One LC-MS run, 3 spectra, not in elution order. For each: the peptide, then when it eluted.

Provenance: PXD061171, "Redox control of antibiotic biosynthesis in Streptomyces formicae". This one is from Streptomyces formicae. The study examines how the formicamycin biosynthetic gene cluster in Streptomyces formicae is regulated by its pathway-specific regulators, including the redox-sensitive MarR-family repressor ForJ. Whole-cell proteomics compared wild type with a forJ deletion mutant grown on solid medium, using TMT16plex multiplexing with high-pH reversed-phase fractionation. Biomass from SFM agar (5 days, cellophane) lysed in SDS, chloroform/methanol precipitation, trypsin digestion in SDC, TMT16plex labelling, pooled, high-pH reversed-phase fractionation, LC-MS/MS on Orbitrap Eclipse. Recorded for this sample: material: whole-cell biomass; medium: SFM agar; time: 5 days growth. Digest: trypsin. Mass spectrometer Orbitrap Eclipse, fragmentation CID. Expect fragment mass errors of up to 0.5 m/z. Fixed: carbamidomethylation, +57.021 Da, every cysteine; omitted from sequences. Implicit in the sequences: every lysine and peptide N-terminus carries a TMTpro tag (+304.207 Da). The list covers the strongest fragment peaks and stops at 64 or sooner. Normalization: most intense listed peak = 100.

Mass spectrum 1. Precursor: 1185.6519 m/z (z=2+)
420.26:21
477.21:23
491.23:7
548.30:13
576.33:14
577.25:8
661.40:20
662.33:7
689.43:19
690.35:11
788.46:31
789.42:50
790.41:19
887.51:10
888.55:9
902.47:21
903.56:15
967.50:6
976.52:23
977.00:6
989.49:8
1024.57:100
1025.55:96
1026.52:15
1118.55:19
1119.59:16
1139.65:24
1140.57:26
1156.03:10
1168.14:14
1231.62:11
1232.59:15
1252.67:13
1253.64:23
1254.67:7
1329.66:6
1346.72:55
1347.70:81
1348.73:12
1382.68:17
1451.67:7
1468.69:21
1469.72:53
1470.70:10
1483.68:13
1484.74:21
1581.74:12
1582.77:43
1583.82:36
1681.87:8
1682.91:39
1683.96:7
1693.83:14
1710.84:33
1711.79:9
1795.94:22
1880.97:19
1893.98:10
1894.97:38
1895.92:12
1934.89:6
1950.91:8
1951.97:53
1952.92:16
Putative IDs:
- DAGIQLSEIDHVVLVGGSTR, 0.99
Peak identities:
mz,ion
420.26,b1 or y4
477.21,y5
491.23,b2
548.30,b3
576.33,y6
661.40,b4
662.33,b4 M+1
689.43,y7
690.35,y7 M+1
788.46,y8
789.42,b5
790.41,b5 M+1
887.51,y9
902.47,b6
903.56,b6 M+1
976.52,y19^2+ or b16^2+
989.49,b7
1024.57,y10
1118.55,b8
1119.59,b8 M+1
1139.65,y11
1231.62,b9
1252.67,y12
1329.66,b10-NH3
1346.72,b10
1451.67,y14-NH3
1468.69,y14
1483.68,b11
1581.74,y15
1582.77,b12
1583.82,b12 M+1
1681.87,b13
1893.98,b15
Eluted at 83.5 min

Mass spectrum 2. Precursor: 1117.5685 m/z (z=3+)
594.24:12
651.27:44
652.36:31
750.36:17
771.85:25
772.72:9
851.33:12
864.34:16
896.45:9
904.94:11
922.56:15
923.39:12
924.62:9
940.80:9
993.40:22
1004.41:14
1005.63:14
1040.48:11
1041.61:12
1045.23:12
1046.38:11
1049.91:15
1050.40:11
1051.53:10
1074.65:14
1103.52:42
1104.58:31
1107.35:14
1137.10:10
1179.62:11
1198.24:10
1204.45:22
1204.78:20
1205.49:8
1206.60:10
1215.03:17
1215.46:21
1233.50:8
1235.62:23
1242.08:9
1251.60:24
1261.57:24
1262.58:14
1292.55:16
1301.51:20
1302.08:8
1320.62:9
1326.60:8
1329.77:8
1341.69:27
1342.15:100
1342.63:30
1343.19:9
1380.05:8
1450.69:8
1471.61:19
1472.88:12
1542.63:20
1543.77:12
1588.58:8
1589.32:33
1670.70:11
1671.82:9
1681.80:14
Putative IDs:
- SSFQSYVTGPIAQGSSTLQGGAATVGGSQFR, 0.99
Peak identities:
mz,ion
594.24,y5
651.27,y6
750.36,y7
851.33,y8
904.94,y19^2+
922.56,y9
940.80,y20^2+
993.40,y10
1004.41,b6
1050.40,y11
1103.52,b7
1104.58,b7 M+1
1107.35,y12
1179.62,b21^2+
1204.45,b8
1215.46,b22^2+
1233.50,a9
1235.62,y13
1261.57,b9
1262.58,b9 M+1
1301.51,b24^2+
1341.69,b10-NH3 or b25-H2O^2+
1542.63,b12
1543.77,b12 M+1
1588.58,b30^2+
1670.70,b13
1671.82,b13 M+1
Eluted at 81.0 min

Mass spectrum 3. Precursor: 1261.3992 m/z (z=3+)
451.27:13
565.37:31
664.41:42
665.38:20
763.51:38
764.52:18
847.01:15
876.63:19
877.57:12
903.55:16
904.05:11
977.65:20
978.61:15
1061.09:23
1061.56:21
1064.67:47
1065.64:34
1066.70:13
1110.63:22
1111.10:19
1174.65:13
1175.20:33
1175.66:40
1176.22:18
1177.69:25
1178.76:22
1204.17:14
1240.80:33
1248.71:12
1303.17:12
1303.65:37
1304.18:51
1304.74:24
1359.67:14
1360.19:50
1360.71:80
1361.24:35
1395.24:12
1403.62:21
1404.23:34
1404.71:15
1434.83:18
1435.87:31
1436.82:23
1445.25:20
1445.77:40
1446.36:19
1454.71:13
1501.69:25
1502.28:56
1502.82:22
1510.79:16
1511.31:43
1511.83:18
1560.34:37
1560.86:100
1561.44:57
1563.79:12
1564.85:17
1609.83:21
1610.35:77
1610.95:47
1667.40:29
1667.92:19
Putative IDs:
- VM(+15.99)QSGKPLLIIAEDVEGEALSTLVVNK, 0.99
Peak identities:
mz,ion
451.27,y1
565.37,y2
664.41,y3
665.38,y3 M+1
763.51,y4
764.52,y4 M+1
847.01,b10^2+
876.63,y5
877.57,y5 M+1
903.55,b11^2+
977.65,y6
978.61,y6 M+1
1061.09,b14^2+
1064.67,y7
1065.64,y7 M+1
1110.63,b15^2+
1174.65,b16^2+
1177.69,y8
1178.76,y8 M+1
1248.71,y9
1303.65,b19^2+
1360.19,b20^2+
1403.62,b21^2+
1434.83,y11
1510.79,b23^2+
1560.34,b24^2+
1560.86,b9-H2O
1563.79,y12
1609.83,b25^2+
Eluted at 112.7 min